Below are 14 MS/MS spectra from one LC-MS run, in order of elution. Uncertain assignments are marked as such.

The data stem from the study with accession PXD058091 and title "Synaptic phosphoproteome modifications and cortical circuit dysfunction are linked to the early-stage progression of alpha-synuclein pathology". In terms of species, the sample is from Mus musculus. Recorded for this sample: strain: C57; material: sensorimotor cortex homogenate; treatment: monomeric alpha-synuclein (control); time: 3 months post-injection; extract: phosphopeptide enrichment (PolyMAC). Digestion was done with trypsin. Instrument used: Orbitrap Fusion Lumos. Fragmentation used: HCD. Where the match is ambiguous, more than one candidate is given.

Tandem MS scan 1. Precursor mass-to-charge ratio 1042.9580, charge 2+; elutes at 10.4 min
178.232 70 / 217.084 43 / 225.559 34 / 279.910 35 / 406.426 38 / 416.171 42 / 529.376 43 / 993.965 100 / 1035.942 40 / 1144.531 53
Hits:
1. TDAQKTES(+79.97)PAEGKEQEEK, 0.50
2. TDAQKT(+79.97)ESPAEGKEQEEK, 0.05
The fragments leave the site open.
Fragment ions (best match): 217.084 [b2+]; 416.171 [b4+]; 993.965 [p-H3PO4++]; 1144.531 [y10+]

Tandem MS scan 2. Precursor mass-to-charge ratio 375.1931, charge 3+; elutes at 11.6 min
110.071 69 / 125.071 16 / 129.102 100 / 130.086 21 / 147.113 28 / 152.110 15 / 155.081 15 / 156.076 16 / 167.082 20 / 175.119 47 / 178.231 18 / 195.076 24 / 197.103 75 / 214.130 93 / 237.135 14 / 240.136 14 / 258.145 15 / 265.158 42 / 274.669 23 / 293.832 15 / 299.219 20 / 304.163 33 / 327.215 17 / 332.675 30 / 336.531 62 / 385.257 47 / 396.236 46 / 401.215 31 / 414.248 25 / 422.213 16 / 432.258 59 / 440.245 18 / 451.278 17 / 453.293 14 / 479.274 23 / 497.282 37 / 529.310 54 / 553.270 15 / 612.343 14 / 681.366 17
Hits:
1. GRIST(+79.97)PERK, 0.95
2. GRIS(+79.97)TPERK, 0.05
The fragments leave the site open.
Elemental formula: C43H79N16O17P
Intensity explained: 52%
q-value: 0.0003
Organism: Mus musculus
Fragment ions (best match): 129.102 [y1-H2O+]; 130.086 [y1-NH3+]; 147.113 [y1+]; 152.110 [y2++]; 197.103 [b2-NH3+]; 214.130 [b2+]; 265.158 [y4++]; 299.219 [a3+]; 327.215 [b3+]; 396.236 [b4-H2O+]; 414.248 [b4+]; 432.258 [y3+]; 440.245 [b8-H3PO4++]; 497.282 [b5-H3PO4+]; 529.310 [y4+]; 612.343 [y5-H3PO4+]

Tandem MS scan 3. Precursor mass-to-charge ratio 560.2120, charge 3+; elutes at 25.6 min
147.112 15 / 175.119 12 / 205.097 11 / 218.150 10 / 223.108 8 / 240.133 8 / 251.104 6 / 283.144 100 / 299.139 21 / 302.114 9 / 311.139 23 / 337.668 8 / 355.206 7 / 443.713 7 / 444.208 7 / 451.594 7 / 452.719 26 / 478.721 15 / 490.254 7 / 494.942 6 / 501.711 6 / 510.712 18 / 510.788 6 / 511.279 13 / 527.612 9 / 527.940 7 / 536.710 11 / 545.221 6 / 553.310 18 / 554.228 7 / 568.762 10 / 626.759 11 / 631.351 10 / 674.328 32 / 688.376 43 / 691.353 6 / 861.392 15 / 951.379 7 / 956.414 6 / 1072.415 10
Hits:
1. FYYSS(+79.97)GSSS(+79.97)PTHAK, 0.30
2. FYYSSGSS(+79.97)S(+79.97)PTHAK, 0.15
3. FYYSSGS(+79.97)SS(+79.97)PTHAK, 0.15
4. FYYSS(+79.97)GS(+79.97)SSPTHAK, 0.15
The fragments leave the site open.
Fragment ions (best match): 147.112 [y1+]; 218.150 [y2+]; 283.144 [a2+]; 311.139 [b2+]; 355.206 [y3+]; 510.712 [y10-H3PO4++]; 553.310 [y5+]; 554.228 [y11-H3PO4++]; 951.379 [y9+]

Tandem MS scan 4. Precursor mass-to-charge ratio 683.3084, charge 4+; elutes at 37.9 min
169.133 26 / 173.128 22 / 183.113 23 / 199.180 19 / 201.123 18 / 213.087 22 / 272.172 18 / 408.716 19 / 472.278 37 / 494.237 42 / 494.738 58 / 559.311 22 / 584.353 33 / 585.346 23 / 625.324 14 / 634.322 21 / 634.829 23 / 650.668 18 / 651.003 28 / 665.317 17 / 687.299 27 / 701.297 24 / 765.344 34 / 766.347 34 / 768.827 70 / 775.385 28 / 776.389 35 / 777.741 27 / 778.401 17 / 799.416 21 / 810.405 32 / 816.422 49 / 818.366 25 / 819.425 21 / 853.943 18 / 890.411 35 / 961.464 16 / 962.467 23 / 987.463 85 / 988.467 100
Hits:
1. LLKEGEEPTVYS(+79.97)DDEEPKDETAR, 0.60
Fragment ions: 169.133 [b3-H2O++]; 199.180 [a2+]; 408.716 [y7++]; 687.299 [y12-H3PO4++]; 768.827 [y13-H3PO4++]; 799.416 [b7+]; 816.422 [y7+]; 818.366 [y14-H3PO4++]

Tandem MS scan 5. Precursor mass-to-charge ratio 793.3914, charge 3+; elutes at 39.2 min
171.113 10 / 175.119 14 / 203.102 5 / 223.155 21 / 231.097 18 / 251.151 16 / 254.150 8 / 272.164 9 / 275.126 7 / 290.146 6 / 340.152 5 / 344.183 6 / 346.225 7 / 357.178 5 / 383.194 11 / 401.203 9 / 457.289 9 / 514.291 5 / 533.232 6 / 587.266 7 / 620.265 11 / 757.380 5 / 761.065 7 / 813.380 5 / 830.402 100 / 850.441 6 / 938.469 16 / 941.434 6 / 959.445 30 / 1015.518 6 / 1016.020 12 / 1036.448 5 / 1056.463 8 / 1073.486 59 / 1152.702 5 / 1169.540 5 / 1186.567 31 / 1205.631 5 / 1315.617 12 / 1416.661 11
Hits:
1. HILEGGSGVIIEHPGEES(+79.97)PGRK, 0.60
Fragment ions: 223.155 [a2+]; 251.151 [b2+]; 346.225 [b3-H2O+]; 457.289 [y4+]; 850.441 [b9+]; 938.469 [y9-H3PO4+]; 1015.518 [y20-H3PO4++]; 1016.020 [y20-H3PO4++ isotope]; 1036.448 [y9+]
Likely interfering peptide: AVTELNEPLSNEDR (2+), giving 171.113 [b2+]; 175.119 [y1+]; 290.146 [y2+]; 401.203 [b4+]; 514.291 [b5+]; 533.232 [y4+]; 620.265 [y5+]; 830.402 [y7+]; 959.445 [y8+]; 1073.486 [y9+]; 1186.567 [y10+]; 1315.617 [y11+]; 1416.661 [y12+]

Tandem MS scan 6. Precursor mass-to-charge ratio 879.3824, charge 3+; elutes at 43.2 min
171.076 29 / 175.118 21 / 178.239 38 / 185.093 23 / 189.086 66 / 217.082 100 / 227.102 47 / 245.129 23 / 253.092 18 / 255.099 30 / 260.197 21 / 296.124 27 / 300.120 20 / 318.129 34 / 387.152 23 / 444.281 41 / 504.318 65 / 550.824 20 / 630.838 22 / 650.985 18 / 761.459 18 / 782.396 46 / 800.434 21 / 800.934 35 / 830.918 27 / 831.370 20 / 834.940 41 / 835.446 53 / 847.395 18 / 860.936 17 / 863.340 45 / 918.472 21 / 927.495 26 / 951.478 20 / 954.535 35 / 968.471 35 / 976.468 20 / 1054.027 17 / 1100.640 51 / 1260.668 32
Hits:
1. SETSSNPS(+79.97)S(+79.97)PEIC(+57.02)PNKEKPFIK, 0.60
2. SETSS(+79.97)NPSS(+79.97)PEIC(+57.02)PNKEKPFIK, 0.15
3. SETS(+79.97)SNPSS(+79.97)PEIC(+57.02)PNKEKPFIK, 0.10
The fragments leave the site open.
Organism: Mus musculus
Fragment ions (best match): 189.086 [a2+]; 217.082 [b2+]; 227.102 [internal PE]; 245.129 [internal PF]; 260.197 [y2+]; 300.120 [b3-H2O+]; 318.129 [b3+]; 387.152 [b4-H2O+]; 504.318 [y4+]; 550.824 [y9++]; 630.838 [y10++]; 761.459 [y6+]; 800.434 [y13++]; 800.934 [y13++ isotope]; 834.940 [y14-H3PO4++]; 835.446 [y14-H3PO4++ isotope]; 1100.640 [y9+]; 1260.668 [y10+]

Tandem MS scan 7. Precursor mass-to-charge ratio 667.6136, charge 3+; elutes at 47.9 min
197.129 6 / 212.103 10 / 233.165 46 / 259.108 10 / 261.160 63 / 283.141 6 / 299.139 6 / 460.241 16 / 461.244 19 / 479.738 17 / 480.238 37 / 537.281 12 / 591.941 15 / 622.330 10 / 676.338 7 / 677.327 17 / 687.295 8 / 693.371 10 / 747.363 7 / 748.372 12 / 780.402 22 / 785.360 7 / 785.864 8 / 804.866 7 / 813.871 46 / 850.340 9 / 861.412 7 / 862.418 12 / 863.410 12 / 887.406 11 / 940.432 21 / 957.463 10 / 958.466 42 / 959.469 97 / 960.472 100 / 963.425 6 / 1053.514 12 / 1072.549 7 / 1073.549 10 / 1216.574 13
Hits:
1. (+42.01)-SFGSEHYLC(+57.02)SASS(+79.97)YRK, 0.60
2. (+42.01)-SFGSEHYLC(+57.02)SAS(+79.97)SYRK, 0.35
The fragments leave the site open.
Organism: Mus musculus
Fragment ions (best match): 259.108 [b2-H2O+]; 622.330 [y5-H3PO4+]; 677.327 [y11-H3PO4++]; 693.371 [y6-H3PO4+]; 780.402 [y7-H3PO4+]; 785.360 [y13-H3PO4++]; 785.864 [y13-H3PO4++ isotope]; 813.871 [y14-H3PO4++]; 850.340 [b7+]; 887.406 [y15-H3PO4++]; 940.432 [y8-H3PO4+]; 963.425 [b8+]; 1053.514 [y9-H3PO4+]; 1216.574 [y10-H3PO4+]

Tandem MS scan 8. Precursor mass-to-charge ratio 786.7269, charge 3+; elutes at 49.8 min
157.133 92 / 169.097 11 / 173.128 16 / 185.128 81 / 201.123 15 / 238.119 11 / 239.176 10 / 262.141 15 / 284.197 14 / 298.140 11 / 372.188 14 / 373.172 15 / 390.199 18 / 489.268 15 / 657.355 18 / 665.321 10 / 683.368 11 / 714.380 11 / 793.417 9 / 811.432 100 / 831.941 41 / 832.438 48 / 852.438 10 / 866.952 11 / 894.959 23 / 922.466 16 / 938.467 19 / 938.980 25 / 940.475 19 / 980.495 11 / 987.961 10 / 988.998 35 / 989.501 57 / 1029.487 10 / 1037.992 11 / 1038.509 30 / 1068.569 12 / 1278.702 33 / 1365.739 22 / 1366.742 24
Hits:
1. ALVTSGS(+79.97)PAESPLKEPGPAVQDK, 0.98
Elemental formula: C99H165N26O38P
Intensity explained: 84%
Organism: Mus musculus
Fragment ions: 157.133 [a2+]; 169.097 [internal PA]; 173.128 [internal VT-CO]; 185.128 [b2+]; 201.123 [internal VT]; 262.141 [y2+]; 284.197 [b3+]; 298.140 [internal PAE]; 372.188 [y3-H2O+]; 373.172 [y3-NH3+]; 390.199 [y3+]; 489.268 [y4+]; 657.355 [y6+]; 683.368 [y13++]; 714.380 [y7+]; 793.417 [y8-H2O+]; 811.432 [y8+]; 831.941 [y16++]; 832.438 [y16++ isotope]; 894.959 [y18-H3PO4++]; 922.466 [y9-H2O+]; 940.475 [y9+]; 988.998 [y20-H3PO4++]; 989.501 [y20-H3PO4++ isotope]; 1037.992 [y20++]; 1068.569 [y10+]; 1278.702 [y12+]; 1365.739 [y13+]; 1366.742 [y13+ isotope]

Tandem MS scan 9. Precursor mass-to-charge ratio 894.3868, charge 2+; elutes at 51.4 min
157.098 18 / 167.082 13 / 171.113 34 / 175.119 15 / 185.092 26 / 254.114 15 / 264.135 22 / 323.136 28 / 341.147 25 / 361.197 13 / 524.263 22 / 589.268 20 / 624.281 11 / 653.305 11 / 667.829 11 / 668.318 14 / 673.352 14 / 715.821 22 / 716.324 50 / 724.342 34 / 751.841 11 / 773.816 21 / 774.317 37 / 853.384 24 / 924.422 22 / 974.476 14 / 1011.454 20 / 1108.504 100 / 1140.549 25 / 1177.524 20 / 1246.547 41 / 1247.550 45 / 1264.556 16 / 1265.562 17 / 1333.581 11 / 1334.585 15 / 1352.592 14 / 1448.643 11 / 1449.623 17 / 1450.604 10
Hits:
1. VAAPSSS(+79.97)PSAEAEYWR, 0.98
Elemental formula: C75H111N20O29P
Intensity explained: 54%
Organism: Mus musculus
Fragment ions: 157.098 [internal PS-CO]; 167.082 [internal PS-H2O]; 171.113 [b2+]; 175.119 [y1+]; 185.092 [internal PS]; 361.197 [y2+]; 524.263 [y3+]; 589.268 [y10-H3PO4++]; 653.305 [y4+]; 724.342 [y5+]; 773.816 [y13++]; 774.317 [y13++ isotope]; 853.384 [y6+]; 924.422 [y7+]; 1011.454 [y8+]; 1108.504 [y9+]; 1177.524 [y10-H3PO4+]; 1264.556 [y11-H3PO4+]; 1265.562 [y11-H3PO4+ isotope]; 1448.643 [y13-H3PO4+]

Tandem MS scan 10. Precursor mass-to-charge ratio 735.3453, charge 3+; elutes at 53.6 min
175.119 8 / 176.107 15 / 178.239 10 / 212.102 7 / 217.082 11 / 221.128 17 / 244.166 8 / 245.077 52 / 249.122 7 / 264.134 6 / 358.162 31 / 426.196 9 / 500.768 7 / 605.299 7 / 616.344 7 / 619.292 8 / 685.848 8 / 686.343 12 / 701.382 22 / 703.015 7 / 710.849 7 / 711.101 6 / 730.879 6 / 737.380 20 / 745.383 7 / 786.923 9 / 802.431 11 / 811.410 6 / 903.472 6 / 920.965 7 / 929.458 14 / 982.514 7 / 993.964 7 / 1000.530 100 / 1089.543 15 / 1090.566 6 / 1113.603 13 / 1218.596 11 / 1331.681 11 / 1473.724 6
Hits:
1. FTTS(+79.97)DVAAIETDKEGVQNAK, 0.55
2. FTT(+79.97)SDVAAIETDKEGVQNAK, 0.35
The fragments leave the site open.
Organism: Mus musculus
Fragment ions (best match): 221.128 [a2+]; 249.122 [b2+]; 616.344 [y6+]; 737.380 [y14++]; 745.383 [y7+]; 786.923 [y15++]; 929.458 [y18-H3PO4++]; 1089.543 [y10+]; 1218.596 [y11+]; 1331.681 [y12+]
Likely interfering peptide: DEILPTTPISEQK (2+), giving 245.077 [b2+]; 358.162 [b3+]; 701.382 [y6+]; 802.431 [y7+]; 903.472 [y8+]; 1000.530 [y9+]

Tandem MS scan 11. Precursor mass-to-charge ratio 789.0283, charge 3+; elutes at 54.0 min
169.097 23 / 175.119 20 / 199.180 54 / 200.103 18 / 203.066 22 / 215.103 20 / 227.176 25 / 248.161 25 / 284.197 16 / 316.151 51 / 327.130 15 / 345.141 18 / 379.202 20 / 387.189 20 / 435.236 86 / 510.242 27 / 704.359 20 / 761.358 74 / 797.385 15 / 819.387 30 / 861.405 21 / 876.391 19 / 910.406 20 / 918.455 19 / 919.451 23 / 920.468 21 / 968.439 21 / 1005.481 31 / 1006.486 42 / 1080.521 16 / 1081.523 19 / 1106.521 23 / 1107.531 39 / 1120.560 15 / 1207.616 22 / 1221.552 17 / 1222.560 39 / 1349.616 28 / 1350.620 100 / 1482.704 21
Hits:
1. SDIAAAQQSGMSLSNS(+79.97)KVMMTK, 0.70
2. SDIAAAQQSGMSLS(+79.97)NSKVMMTK, 0.10
The fragments leave the site open.
Organism: Mus musculus
Fragment ions (best match): 203.066 [b2+]; 248.161 [y2+]; 316.151 [b3+]; 379.202 [y3+]; 387.189 [b4+]; 510.242 [y4+]; 920.468 [y8-H3PO4+]; 1207.616 [y11-H3PO4+]; 1482.704 [y14-H3PO4+]
Likely interfering peptide: ILGADTSVDLEETGR (2+), giving 175.119 [y1+]; 227.176 [b2+]; 284.197 [b3+]; 704.359 [y6+]; 819.387 [y7+]; 918.455 [y8+]; 1005.481 [y9+]; 1349.616 [y13+]

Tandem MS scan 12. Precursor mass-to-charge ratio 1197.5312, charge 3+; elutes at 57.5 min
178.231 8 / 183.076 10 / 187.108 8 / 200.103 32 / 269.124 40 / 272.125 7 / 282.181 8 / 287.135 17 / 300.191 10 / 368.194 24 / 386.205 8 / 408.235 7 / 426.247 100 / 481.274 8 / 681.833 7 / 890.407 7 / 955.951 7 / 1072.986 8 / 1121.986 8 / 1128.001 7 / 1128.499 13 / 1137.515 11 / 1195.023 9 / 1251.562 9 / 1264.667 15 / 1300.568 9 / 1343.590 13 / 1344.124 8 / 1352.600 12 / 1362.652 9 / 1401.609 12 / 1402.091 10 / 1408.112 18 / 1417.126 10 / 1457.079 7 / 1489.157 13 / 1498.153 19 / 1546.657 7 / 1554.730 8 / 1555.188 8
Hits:
1. AQSVLYQSDLDESESC(+57.02)TAEDGATSRPLSS(+79.97)PPGR, 0.50
2. AQSVLYQSDLDESESC(+57.02)TAEDGATSRPLS(+79.97)SPPGR, 0.05
The fragments leave the site open.
Fragment ions (best match): 183.076 [b2-NH3+]; 187.108 [internal SV]; 200.103 [b2+]; 269.124 [b3-H2O+]; 282.181 [internal SVL-H2O]; 287.135 [b3+]; 300.191 [internal SVL]; 368.194 [b4-H2O+]; 386.205 [b4+]; 408.235 [y4-H2O+]; 426.247 [y4+]; 481.274 [b5-H2O+]; 681.833 [y13++]; 890.407 [y8+]; 1264.667 [y13-H3PO4+]; 1362.652 [y13+]; 1546.657 [y28++]

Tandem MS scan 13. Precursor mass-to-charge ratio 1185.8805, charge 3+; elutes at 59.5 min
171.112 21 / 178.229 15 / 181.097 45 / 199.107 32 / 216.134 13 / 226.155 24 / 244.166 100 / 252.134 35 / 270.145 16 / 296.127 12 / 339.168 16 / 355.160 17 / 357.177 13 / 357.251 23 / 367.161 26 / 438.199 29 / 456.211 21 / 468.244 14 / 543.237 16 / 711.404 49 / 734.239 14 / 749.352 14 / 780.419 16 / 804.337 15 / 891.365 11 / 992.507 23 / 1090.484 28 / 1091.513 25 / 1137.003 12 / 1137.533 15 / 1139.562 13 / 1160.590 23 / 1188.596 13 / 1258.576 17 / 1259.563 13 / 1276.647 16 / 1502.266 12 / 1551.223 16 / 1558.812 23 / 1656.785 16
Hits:
1. ADPTASC(+57.02)TSYQSLASSGSKPLTSPAPDS(+79.97)PEQIPK, 0.90
Elemental formula: C147H236N39O59PS
Intensity explained: 81%
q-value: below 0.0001
Organism: Mus musculus
Fragment ions: 171.112 [internal PT-CO]; 181.097 [internal PT-H2O]; 199.107 [internal PT]; 216.134 [internal SK]; 226.155 [y2-H2O+]; 244.166 [y2+]; 252.134 [internal PTA-H2O]; 270.145 [internal PTA]; 355.160 [internal PEQ]; 357.177 [internal PTAS]; 357.251 [y3+]; 367.161 [b4-H2O+]; 438.199 [b5-H2O+]; 456.211 [b5+]; 468.244 [internal PEQI]; 543.237 [b6+]; 711.404 [y6+]; 734.239 [internal PDS(+79.97)PEQ]; 780.419 [y7-H3PO4+]; 891.365 [b9+]; 992.507 [y9-H3PO4+]; 1090.484 [y9+]; 1091.513 [y31+++]; 1160.590 [y11-H3PO4+]; 1258.576 [y11+]; 1551.223 [b31-H3PO4++]; 1558.812 [y15-H3PO4+]; 1656.785 [y15+]

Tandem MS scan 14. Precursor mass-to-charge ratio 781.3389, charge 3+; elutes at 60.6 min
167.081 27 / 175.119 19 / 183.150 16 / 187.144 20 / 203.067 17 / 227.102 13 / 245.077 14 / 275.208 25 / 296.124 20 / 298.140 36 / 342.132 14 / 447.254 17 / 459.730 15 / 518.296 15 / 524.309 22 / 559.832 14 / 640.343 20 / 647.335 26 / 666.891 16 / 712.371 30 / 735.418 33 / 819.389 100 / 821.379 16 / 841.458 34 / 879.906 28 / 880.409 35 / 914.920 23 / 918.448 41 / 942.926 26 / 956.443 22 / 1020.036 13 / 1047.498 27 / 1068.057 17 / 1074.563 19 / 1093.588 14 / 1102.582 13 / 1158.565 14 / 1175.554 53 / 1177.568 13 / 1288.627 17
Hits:
1. DSLTS(+79.97)PEDELGAEVGDEAGDKK, 0.85
2. DSLT(+79.97)SPEDELGAEVGDEAGDKK, 0.10
The fragments leave the site open.
Elemental formula: C92H149N24O45P
Intensity explained: 52%
Organism: Mus musculus
Fragment ions (best match): 203.067 [b2+]; 227.102 [internal PE]; 245.077 [internal ED]; 275.208 [y2+]; 298.140 [b3-H2O+]; 342.132 [internal PED]; 447.254 [y4+]; 459.730 [y9++]; 518.296 [y5+]; 647.335 [y6+]; 819.389 [y8+]; 879.906 [y17++]; 880.409 [y17++ isotope]; 918.448 [y9+]; 1047.498 [y10+]; 1175.554 [y12+]; 1288.627 [y13+]